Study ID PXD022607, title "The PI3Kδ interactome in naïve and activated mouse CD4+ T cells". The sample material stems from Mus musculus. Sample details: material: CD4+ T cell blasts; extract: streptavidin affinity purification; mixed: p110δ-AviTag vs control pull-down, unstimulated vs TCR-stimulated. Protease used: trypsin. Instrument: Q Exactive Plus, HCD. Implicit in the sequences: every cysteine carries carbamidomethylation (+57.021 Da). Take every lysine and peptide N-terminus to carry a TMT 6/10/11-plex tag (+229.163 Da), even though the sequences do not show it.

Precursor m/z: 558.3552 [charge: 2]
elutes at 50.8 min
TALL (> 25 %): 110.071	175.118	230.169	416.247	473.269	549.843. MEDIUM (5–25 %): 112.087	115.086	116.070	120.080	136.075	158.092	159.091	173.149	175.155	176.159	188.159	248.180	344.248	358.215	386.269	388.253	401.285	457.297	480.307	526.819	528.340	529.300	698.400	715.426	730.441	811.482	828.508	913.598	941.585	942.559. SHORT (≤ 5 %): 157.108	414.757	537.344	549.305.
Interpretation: RLSELLR
Reliability: likely
Alternatives: -
Ions assigned: 175.118 is y1+; 401.285 is y3+; 730.441 is y6+; 386.269 is b1+; 715.426 is b4+; 358.215 is b4++; 828.508 is b5+; 414.757 is b5++; 941.585 is b6+; 157.108 is y1-H2O+; 158.092 is y1-NH3+; 698.400 is b4-NH3+; 811.482 is b5-NH3+; 913.598 is a6+; 549.843 is precursor-NH3++; 112.087 is immonium R-NH3; 230.169 is intact tag